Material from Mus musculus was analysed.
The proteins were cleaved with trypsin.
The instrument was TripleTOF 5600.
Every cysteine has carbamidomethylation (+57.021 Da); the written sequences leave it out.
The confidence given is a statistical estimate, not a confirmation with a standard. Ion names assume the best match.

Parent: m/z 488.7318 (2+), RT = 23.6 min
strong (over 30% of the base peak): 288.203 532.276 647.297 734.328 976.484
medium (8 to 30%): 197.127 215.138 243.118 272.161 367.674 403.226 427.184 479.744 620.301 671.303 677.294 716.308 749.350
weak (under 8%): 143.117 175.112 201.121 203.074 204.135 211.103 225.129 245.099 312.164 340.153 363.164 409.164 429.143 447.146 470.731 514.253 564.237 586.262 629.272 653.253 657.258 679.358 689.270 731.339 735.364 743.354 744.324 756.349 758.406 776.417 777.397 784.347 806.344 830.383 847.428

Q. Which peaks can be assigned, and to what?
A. 288.203 = y2 +IR | 403.226 = y3 +D | 532.276 = y4 +E | 647.297 = y5 +D | 734.328 = y6 +S | 367.674 = y6(2+) | 847.428 = y7 +L | 689.270 = b6 | 514.253 = y4-18 | 716.308 = y6-18 | 830.383 = y7-17 | 427.184 = b4-18 | 784.347 = b7-18 | 215.138 = a2

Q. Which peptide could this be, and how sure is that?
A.
  ELSDEDIR (0.99)

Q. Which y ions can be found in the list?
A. y2, y3, y4, y5, y6 and y7.

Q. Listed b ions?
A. b6.

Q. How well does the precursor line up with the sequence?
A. Using the theoretical m/z of 488.7327, one obtains an error of -1.9 ppm.

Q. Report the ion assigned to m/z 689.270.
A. m/z 689.270 is labelled b6, which refers to the first 6 residues (ELSDED), charge 1+.